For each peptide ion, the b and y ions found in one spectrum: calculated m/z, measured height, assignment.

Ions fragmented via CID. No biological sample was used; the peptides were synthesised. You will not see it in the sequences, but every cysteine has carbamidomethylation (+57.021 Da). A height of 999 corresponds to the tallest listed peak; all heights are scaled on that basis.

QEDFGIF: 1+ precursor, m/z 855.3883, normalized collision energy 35
373.1354, Intensität 40 = b3
483.2602, Intensität 20 = y4
520.2038, Intensität 60 = b4
577.2253, Intensität 70 = b5
598.2871, Intensität 20 = y5
690.3093, Intensität 999 = b6

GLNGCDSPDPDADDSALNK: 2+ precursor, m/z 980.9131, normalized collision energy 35
374.2398, Intensität 60 = y3
445.2769, Intensität 40 = y4
502.2079, Intensität 20 = b5
532.3090, Intensität 120 = y5
617.2348, Intensität 90 = b6
647.3359, Intensität 120 = y6
672.7993, Intensität 10 = y13++
704.2668, Intensität 140 = b7
762.3629, Intensität 130 = y7
801.3196, Intensität 20 = b8
810.3281, Intensität 30 = y15++
833.4000, Intensität 190 = y8
838.8389, Intensität 130 = y16++
895.8603, Intensität 200 = y17++
916.3465, Intensität 490 = b9
948.4269, Intensität 30 = y9
1045.4796, Intensität 999 = y10
1128.4263, Intensität 110 = b11
1160.5066, Intensität 70 = y11
1199.4634, Intensität 60 = b12
1257.5593, Intensität 799 = y12
1314.4902, Intensität 100 = b13
1344.5914, Intensität 360 = y13
1429.5172, Intensität 90 = b14
1459.6183, Intensität 140 = y14
1516.5493, Intensität 20 = b15
1587.5864, Intensität 50 = b16
1619.6489, Intensität 30 = y15
1676.6704, Intensität 30 = y16
1700.6704, Intensität 70 = b17
1814.7134, Intensität 40 = b18

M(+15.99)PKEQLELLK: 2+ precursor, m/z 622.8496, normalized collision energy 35
245.0954, Intensität 30 = b2
260.1969, Intensität 75 = y2
373.1904, Intensität 149 = b3
436.7128, Intensität 45 = b7++
493.2548, Intensität 134 = b8++
500.8055, Intensität 999 = y8++
502.3235, Intensität 104 = y4
549.3319, Intensität 134 = y9++
615.4076, Intensität 75 = y5
743.4662, Intensität 134 = y6
872.4182, Intensität 537 = b7
985.5023, Intensität 149 = b8
1000.6037, Intensität 179 = y8
1097.6565, Intensität 60 = y9
1098.5863, Intensität 149 = b9

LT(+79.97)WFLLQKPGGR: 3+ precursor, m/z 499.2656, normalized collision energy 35
175.1190, Intensität 10 = y1
193.6110, Intensität 20 = y4++
257.6584, Intensität 40 = y5++
289.1619, Intensität 20 = y3
295.1053, Intensität 130 = b2
321.6877, Intensität 30 = y6++
378.2298, Intensität 150 = y7++
386.2146, Intensität 370 = y4
434.7718, Intensität 270 = y8++
481.1847, Intensität 220 = b3
508.3060, Intensität 400 = y9++
514.3096, Intensität 40 = y5
601.3456, Intensität 999 = y10++
628.2531, Intensität 40 = b4
691.8527, Intensität 300 = y11++
741.3372, Intensität 10 = b5
755.4523, Intensität 30 = y7
982.4798, Intensität 20 = b7

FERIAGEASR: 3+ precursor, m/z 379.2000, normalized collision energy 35
167.0977, Intensität 20 = y3++
175.1190, Intensität 70 = y1
217.1133, Intensität 30 = b3++
231.6190, Intensität 20 = y4++
260.1297, Intensität 280 = y5++
262.1510, Intensität 210 = y2
273.6554, Intensität 40 = b4++
277.1183, Intensität 140 = b2
295.6483, Intensität 220 = y6++
309.1739, Intensität 210 = b5++
333.1881, Intensität 659 = y3
337.6847, Intensität 60 = b6++
352.1903, Intensität 50 = y7++
402.2060, Intensität 370 = b7++
430.2408, Intensität 999 = y8++
433.2194, Intensität 100 = b3
437.7245, Intensität 80 = b8++
462.2307, Intensität 180 = y4
481.2405, Intensität 60 = b9++
494.7621, Intensität 879 = y9++
519.2521, Intensität 589 = y5
546.3035, Intensität 120 = b4
590.2892, Intensität 70 = y6
617.3406, Intensität 210 = b5
674.3621, Intensität 70 = b6
803.4046, Intensität 30 = b7

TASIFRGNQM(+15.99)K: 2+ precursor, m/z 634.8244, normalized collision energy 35
505.2660, Intensität 200 = y8++
520.2766, Intensität 400 = b5
548.7820, Intensität 999 = y9++
584.3006, Intensität 200 = y10++
593.2712, Intensität 599 = y5
676.3777, Intensität 400 = b6
749.3723, Intensität 200 = y6
847.4421, Intensität 400 = b8
896.4407, Intensität 599 = y7
975.5007, Intensität 599 = b9
1096.5568, Intensität 200 = y9
1122.5360, Intensität 400 = b10

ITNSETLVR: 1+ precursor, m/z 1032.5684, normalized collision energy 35
387.2714, Intensität 90 = y3
416.2140, Intensität 20 = b4
488.3191, Intensität 999 = y4
545.2566, Intensität 60 = b5
617.3617, Intensität 120 = y5
646.3043, Intensität 120 = b6
704.3937, Intensität 210 = y6
759.3883, Intensität 110 = b7
818.4366, Intensität 170 = y7
858.4567, Intensität 80 = b8
919.4843, Intensität 80 = y8

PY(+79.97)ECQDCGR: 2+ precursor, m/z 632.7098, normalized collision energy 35
232.1404, Intensität 60 = y2
341.0897, Intensität 430 = b2
392.1711, Intensität 999 = y3
470.1323, Intensität 370 = b3
507.1980, Intensität 290 = y4
584.1834, Intensität 120 = y8++
758.2215, Intensität 120 = b5
795.2872, Intensität 440 = y6
873.2485, Intensität 629 = b6
924.3298, Intensität 549 = y7
1090.3005, Intensität 20 = b8
1167.3595, Intensität 110 = y8

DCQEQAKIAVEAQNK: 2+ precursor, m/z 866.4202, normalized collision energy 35
261.1557, Intensität 50 = y2
276.0649, Intensität 30 = b2
380.2034, Intensität 10 = y7++
389.2143, Intensität 30 = y3
404.1234, Intensität 30 = b3
460.2514, Intensität 240 = y4
533.1660, Intensität 100 = b4
536.3115, Intensität 20 = y10++
572.2768, Intensität 40 = b10++
589.2940, Intensität 280 = y5
600.3408, Intensität 30 = y11++
636.7981, Intensität 10 = b11++
661.2246, Intensität 60 = b5
664.8621, Intensität 40 = y12++
672.3167, Intensität 20 = b12++
688.3624, Intensität 210 = y6
728.8914, Intensität 50 = y13++
732.2617, Intensität 250 = b6
736.3459, Intensität 30 = b13++
759.3995, Intensität 490 = y7
793.3674, Intensität 30 = b14++
808.9067, Intensität 999 = y14++
872.4836, Intensität 150 = y8
973.4407, Intensität 320 = b8
1000.5786, Intensität 270 = y9
1044.4779, Intensität 170 = b9
1071.6157, Intensität 260 = y10
1143.5463, Intensität 270 = b10
1199.6743, Intensität 130 = y11
1272.5889, Intensität 200 = b11
1328.7168, Intensität 100 = y12
1343.6260, Intensität 90 = b12
1456.7754, Intensität 20 = y13
1471.6846, Intensität 100 = b13
1585.7275, Intensität 40 = b14

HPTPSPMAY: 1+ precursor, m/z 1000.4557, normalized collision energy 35
336.1666, Intensität 10 = b3
481.2115, Intensität 470 = y4
520.2514, Intensität 30 = b5
568.2435, Intensität 100 = y5
665.2963, Intensität 539 = y6
748.3447, Intensität 669 = b7
766.3440, Intensität 999 = y7
819.3818, Intensität 180 = b8
863.3968, Intensität 420 = y8

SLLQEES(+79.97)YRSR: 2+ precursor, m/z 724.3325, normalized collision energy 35
262.1510, Intensität 280 = y2
314.2074, Intensität 220 = b3
374.6605, Intensität 100 = y5++
418.2521, Intensität 260 = y3
439.1818, Intensität 110 = y6++
442.2660, Intensität 240 = b4
567.7324, Intensität 140 = y8++
571.3086, Intensität 300 = b5
581.3154, Intensität 999 = y4
624.2744, Intensität 939 = y9++
637.2767, Intensität 220 = b10++
700.3512, Intensität 220 = b6
748.3138, Intensität 799 = y5
867.3495, Intensität 60 = b7
877.3564, Intensität 470 = y6
1006.3990, Intensität 430 = y7
1030.4128, Intensität 30 = b8
1134.4575, Intensität 120 = y8
1186.5140, Intensität 150 = b9
1273.5460, Intensität 100 = b10